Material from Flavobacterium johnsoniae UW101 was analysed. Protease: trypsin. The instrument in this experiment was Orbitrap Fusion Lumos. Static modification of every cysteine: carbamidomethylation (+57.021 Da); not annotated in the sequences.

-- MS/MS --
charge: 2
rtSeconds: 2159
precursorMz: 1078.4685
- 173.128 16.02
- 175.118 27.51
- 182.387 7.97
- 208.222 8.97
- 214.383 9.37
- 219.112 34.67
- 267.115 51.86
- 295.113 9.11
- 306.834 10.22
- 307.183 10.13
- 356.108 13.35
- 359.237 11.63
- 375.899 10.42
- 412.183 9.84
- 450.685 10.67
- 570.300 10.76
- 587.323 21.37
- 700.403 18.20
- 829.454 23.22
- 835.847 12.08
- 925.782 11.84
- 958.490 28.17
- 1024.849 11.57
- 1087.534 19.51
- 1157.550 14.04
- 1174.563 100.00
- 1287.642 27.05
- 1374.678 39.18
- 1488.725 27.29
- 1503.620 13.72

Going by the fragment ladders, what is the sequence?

In neutral form, the 2+ precursor at m/z 1078.4685 has a mass of 2154.922 Da.

y ions read from the C-terminal end; the starting point is water plus a proton (19.018):
y1 175.118: +156.100 = R
y3 359.237: +184.119 = maybe A + L/I; order not shown
y5 587.323: +228.086 = maybe M + P, or N + N; order not shown
y6 700.403: +113.080 = L/I
y7 829.454: +129.051 = E
y8 958.490: +129.036 = E
y9 1087.534: +129.044 = E
y10 1174.563: +87.029 = S
y11 1287.642: +113.079 = L/I
y12 1374.678: +87.036 = S
y13 1488.725: +114.047 = N
Remainder from the last y ion to MH+: 667.20 = a gap, left open

What the steps support is {667.20}NSLSEEEL{228.086}{184.119}R; they leave the rest open. L is written for L/I.

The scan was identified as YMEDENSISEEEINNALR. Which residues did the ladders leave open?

YMEDE accounts for the 667.20 gap (calc. 667.216).
NN accounts for the 228.086 gap (calc. 228.086).
AL accounts for the 184.119 gap (calc. 184.121).
Peptide mass: 2154.938 Da (calculated).

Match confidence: 99%
Identified fragments: 175.118 y1 | 359.237 y3 | 587.323 y5 | 700.403 y6 | 829.454 y7 | 958.490 y8 | 1087.534 y9 | 1174.563 y10 | 1287.642 y11 | 1374.678 y12 | 1488.725 y13 | 295.113 b2 | 570.300 y5-NH3 | 1157.550 y10-NH3 | 267.115 a2